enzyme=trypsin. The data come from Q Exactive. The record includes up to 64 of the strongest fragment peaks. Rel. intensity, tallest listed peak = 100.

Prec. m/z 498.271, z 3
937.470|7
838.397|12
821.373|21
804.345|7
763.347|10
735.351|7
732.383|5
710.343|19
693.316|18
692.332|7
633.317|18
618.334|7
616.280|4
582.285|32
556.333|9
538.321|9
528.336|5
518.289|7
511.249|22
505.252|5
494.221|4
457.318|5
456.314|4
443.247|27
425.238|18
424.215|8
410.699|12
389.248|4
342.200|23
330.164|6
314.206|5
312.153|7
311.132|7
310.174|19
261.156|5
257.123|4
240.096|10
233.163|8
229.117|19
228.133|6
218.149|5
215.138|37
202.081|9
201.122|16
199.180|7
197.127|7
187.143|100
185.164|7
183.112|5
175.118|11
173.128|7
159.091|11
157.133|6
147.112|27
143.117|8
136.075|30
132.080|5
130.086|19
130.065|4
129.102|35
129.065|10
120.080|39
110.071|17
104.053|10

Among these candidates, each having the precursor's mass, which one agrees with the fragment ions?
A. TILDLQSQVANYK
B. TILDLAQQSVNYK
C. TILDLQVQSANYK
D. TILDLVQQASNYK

D, that is, TILDLVQQASNYK.

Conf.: secure, 99%
Fragment ions: 147.112 -> y1; 310.174 -> y2; 424.215 -> y3; 511.249 -> y4; 582.285 -> y5; 710.343 -> y6; 838.397 -> y7; 937.470 -> y8; 215.138 -> b2; 443.247 -> b4; 556.333 -> b5; 129.102 -> y1-H2O; 130.086 -> y1-NH3; 494.221 -> y4-NH3; 692.332 -> y6-H2O; 693.316 -> y6-NH3; 821.373 -> y7-NH3; 410.699 -> y7-H2O++; 197.127 -> b2-H2O; 425.238 -> b4-H2O; 538.321 -> b5-H2O; 187.143 -> a2; 528.336 -> a5; 201.122 -> int. LD-CO; 202.081 -> int. SN; 228.133 -> int. VQ; 229.117 -> int. LD; 257.123 -> int. QQ; 342.200 -> int. ILD; 136.075 -> immonium Y